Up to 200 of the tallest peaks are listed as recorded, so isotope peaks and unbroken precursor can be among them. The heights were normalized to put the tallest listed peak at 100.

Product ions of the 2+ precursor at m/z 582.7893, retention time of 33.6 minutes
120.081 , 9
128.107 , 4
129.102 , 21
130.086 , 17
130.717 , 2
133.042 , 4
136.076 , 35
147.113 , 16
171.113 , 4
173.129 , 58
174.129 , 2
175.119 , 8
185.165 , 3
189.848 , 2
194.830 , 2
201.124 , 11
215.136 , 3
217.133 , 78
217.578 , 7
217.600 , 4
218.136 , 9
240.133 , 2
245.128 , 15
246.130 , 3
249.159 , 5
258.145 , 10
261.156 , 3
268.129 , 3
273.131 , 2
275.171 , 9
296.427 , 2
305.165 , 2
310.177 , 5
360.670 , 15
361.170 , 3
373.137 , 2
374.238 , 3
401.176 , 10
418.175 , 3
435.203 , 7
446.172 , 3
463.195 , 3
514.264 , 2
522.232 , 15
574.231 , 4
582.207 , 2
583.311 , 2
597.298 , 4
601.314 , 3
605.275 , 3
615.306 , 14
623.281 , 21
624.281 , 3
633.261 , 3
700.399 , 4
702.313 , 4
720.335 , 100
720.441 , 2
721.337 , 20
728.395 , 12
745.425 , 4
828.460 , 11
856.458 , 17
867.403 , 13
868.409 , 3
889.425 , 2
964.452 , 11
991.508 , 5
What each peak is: y1 +K = 147.113; y2 +Q = 275.171; y3 +C[+57.0215] = 435.203; y4 +S = 522.232; y5 +T = 623.281; y6 +P = 720.335; y6++ = 360.670; y7 +F = 867.403; y8 +P = 964.452; b2 +TV = 201.124; y1-H2O = 129.102; y1-NH3 = 130.086; y2-NH3 = 258.145; y3-NH3 = 418.175; y5-H2O = 605.275; a2 = 173.129; internal PF-CO = 217.133; internal PF = 245.128; internal PTSC[+57.0215] = 446.172; internal PTSC[+57.0215]Q = 574.231; F immonium = 120.081; C(cam) immonium = 133.042; internal PF-CO 13C = 218.136; internal PF 13C = 246.130; y6++ 13C = 361.170; y5 13C = 624.281; y6 13C = 721.337; y7 13C = 868.409
Candidates, best first:
#1 TVPFPTSC[+57.0215]QK, probability 99%
Modifications: carbamidomethylation on C8
Formula: C51H81N13O16S
Error: -0.4 ppm
Bonds covered: 8 of 9
From protein: Collagen alpha-5(VI) chain (Col6a5, A6H584)
Residues: 254-263
Taxon: Mus musculus
Measured neutral mass: 1163.564 Da
Order not fixed by the main ion series: T1-V2

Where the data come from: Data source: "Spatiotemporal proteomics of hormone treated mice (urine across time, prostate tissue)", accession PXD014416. The biological material was derived from Mus musculus. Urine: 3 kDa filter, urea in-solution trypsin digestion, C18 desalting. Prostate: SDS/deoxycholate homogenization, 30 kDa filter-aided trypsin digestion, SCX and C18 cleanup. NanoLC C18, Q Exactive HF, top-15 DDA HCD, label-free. Sample details: material: prostate; treatment: untreated; time: 8 weeks. Enzymatic digestion was performed using trypsin. Fragmentation method: HCD.